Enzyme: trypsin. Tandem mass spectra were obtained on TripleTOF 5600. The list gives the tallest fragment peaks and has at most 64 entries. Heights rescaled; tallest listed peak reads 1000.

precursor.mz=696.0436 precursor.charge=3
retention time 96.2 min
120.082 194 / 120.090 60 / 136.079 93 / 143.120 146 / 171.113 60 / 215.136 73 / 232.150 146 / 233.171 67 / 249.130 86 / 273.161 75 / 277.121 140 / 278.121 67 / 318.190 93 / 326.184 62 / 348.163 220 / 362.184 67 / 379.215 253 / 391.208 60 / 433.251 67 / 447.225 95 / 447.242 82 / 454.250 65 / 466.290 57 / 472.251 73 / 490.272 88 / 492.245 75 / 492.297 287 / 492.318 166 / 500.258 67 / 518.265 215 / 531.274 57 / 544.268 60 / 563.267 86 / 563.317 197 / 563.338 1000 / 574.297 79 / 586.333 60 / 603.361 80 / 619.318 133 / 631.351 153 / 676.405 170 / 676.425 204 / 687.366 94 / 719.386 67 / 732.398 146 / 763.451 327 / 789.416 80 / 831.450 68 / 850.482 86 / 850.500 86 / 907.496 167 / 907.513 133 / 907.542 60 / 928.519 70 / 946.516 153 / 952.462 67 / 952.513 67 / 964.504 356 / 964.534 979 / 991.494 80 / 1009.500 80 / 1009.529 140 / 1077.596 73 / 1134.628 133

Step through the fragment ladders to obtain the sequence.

A precursor at m/z 696.0436 with charge 3+ means a neutral mass of 2085.109 Da.

Reading from the C-terminal end, the y series starts at water plus a proton (19.018):
y 379.215: +360.197 = unidentified residues
y 492.297: +113.082 = L/I
y 563.338: +71.041 = A
y 676.405: +113.067 = L/I
y 763.451: +87.046 = S
y 850.482: +87.031 = S
y 907.496: +57.014 = G
y 964.534: +57.038 = G
y 1134.628: +170.094 = tentatively A + V, or G + L/I, order unknown
From the end of the y ladder to the whole peptide (MH+): 951.49 = unidentified residues

b ions read from the N-terminal end; the starting point is a proton (1.007):
b2 171.113: +170.106 = tentatively A + V, or G + L/I, order unknown
b4 447.225: +276.112 = tentatively E + F, order unknown
b5 518.265: +71.040 = A
b6 631.351: +113.086 = L/I
b7 732.398: +101.047 = T
b8 789.416: +57.018 = G
b9 952.462: +163.046 = Y
b10 1009.500: +57.038 = G

From b 1009.500, y 964.534 and the neutral mass: 113.09 = L/I

Combined: <gap 170.106><gap 276.112>ALTGYGLGGSSLAL<gap 360.197>. These steps give only the mass of each gap. Any L could be I.

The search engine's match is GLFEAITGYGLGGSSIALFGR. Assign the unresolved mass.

170.106 Da is GL, whose residues add up to 170.106.
276.112 Da is FE, whose residues add up to 276.111.
360.197 Da is FGR, whose residues add up to 360.191.
Total: 2085.089 Da calculated, 2085.109 Da from the precursor.

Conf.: 0.99
Marked peaks: 120.082 -> imm(F); 136.079 -> imm(Y); 143.120 -> a2; 171.113 -> b2; 277.121 -> int FE; 362.184 -> y3-NH3; 379.215 -> y3; 447.225 -> b4; 454.250 -> y9²⁺; 492.297 -> y4; 500.258 -> b5-H2O; 518.265 -> b5; 563.338 -> y5; 631.351 -> b6; 676.405 -> y6; 719.386 -> y15-H2O²⁺; 732.398 -> b7; 763.451 -> y7; 789.416 -> b8; 850.482 -> y8; 907.496 -> y9; 946.516 -> y10-H2O; 952.462 -> b9; 964.534 -> y10; 991.494 -> b10-H2O; 1009.500 -> b10; 1077.596 -> y11; 1134.628 -> y12